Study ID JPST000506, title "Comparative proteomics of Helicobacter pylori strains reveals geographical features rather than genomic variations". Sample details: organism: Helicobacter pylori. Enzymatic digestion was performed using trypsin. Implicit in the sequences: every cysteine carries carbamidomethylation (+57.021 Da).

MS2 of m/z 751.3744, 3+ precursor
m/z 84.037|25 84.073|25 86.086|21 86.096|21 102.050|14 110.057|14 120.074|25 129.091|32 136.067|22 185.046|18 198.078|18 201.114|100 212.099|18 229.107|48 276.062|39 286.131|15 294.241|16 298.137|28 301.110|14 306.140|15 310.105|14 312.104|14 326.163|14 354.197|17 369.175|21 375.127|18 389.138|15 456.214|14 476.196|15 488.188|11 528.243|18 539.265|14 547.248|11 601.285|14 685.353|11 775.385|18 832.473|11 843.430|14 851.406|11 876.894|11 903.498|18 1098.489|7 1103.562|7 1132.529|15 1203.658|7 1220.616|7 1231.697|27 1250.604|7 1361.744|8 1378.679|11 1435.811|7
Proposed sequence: DLASLCDVFVNDAFGTSHRK
Reliability: good
Runners-up: none found
Mods: only the fixed ones; Mass error: +14.3 ppm; Matched intensity: 29%; Cleavages seen: 7 of 19; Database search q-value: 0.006; Organism: Helicobacter pylori; Order taken from the database: D1-L2, A3-L5, C6-V8, F9-V10, N11-D12, G15-K20
Explained peaks:
m/z 84.037|25[?] 84.073|25[?] 86.086|21[?] 86.096|21[immonium L/I] 102.050|14[?] 110.057|14[?] 120.074|25[?] 129.091|32[?] 136.067|22[?] 185.046|18[?] 198.078|18[?] 201.114|100[a2] 212.099|18[?] 229.107|48[b2] 276.062|39[?] 286.131|15[?] 294.241|16[?] 298.137|28[?] 301.110|14[?] 306.140|15[?] 310.105|14[?] 312.104|14[?] 326.163|14[?] 354.197|17[?] 369.175|21[b4-H2O] 375.127|18[?] 389.138|15[?] 456.214|14[?] 476.196|15[?] 488.188|11[?] 528.243|18[?] 539.265|14[?] 547.248|11[?] 601.285|14[?] 685.353|11[y6] 775.385|18[?] 832.473|11[y7] 843.430|14[?] 851.406|11[?] 876.894|11[y15++] 903.498|18[y8] 1098.489|7[?] 1103.562|7[?] 1132.529|15[y10] 1203.658|7[?] 1220.616|7[?] 1231.697|27[?] 1250.604|7[?] 1361.744|8[?] 1378.679|11[y12] 1435.811|7[?]